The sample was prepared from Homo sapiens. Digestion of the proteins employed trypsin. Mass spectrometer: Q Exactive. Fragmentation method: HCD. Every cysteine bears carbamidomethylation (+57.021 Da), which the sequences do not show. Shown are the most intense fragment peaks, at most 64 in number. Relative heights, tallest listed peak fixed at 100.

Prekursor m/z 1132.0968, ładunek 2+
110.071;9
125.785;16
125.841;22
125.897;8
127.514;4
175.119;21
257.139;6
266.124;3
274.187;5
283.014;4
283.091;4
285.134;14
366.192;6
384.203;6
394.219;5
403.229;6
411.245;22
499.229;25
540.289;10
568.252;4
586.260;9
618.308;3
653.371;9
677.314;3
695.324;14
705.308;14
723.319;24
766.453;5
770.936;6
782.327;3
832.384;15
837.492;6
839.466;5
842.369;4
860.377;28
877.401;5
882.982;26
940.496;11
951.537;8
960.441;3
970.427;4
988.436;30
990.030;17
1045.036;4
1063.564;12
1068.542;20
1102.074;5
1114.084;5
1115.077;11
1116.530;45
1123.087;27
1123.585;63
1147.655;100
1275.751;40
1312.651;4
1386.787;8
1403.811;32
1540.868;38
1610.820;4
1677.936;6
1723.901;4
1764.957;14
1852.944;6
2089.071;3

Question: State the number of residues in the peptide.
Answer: Number of residues: 19.

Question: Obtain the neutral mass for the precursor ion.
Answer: Taking the proton mass 1.00728 off the m/z and then multiplying by 2 gives 2262.179 Da.

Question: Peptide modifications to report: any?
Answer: None to report.

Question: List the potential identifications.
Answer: HFVDSHHQKPVNAIIEHVR
Probability correct: 99%

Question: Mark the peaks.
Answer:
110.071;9 imm. H
125.785;16 ?
125.841;22 ?
125.897;8 ?
127.514;4 ?
175.119;21 y1
257.139;6 a2
266.124;3 int(HQ)
274.187;5 y2
283.014;4 ?
283.091;4 ?
285.134;14 b2
366.192;6 b3-H2O
384.203;6 b3
394.219;5 y3-NH3
403.229;6 ?
411.245;22 y3
499.229;25 b4
540.289;10 y4
568.252;4 b5-H2O
586.260;9 b5
618.308;3 ?
653.371;9 y5
677.314;3 ?
695.324;14 a6
705.308;14 b6-H2O
723.319;24 b6
766.453;5 y6
770.936;6 y13++
782.327;3 ?
832.384;15 a7
837.492;6 y7
839.466;5 y14++
842.369;4 b7-H2O
860.377;28 b7
877.401;5 ?
882.982;26 y15++
940.496;11 y16++
951.537;8 y8
960.441;3 a8
970.427;4 b8-H2O
988.436;30 b8
990.030;17 y17++
1045.036;4 b18++
1063.564;12 y18++
1068.542;20 ?
1102.074;5 ?
1114.084;5 ?
1115.077;11 ?
1116.530;45 b9
1123.087;27 p-H2O++
1123.585;63 p-NH3++
1147.655;100 y10
1275.751;40 y11
1312.651;4 b11
1386.787;8 y12-NH3
1403.811;32 y12
1540.868;38 y13
1610.820;4 b14
1677.936;6 y14
1723.901;4 b15
1764.957;14 y15
1852.944;6 b16
2089.071;3 b18

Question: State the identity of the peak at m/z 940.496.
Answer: mz=940.496; ion=y16++; description=the last 16 residues (DSHHQKPVNAIIEHVR), charge 2+

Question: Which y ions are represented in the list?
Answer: y1, y2, y3, y4, y5, y6, y7, y8, y10, y11, y12, y13, y14, y15, y16, y17 and y18.

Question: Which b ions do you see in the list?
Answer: b2, b3, b4, b5, b6, b7, b8, b9, b11, b14, b15, b16 and b18.

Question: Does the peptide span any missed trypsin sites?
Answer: None present.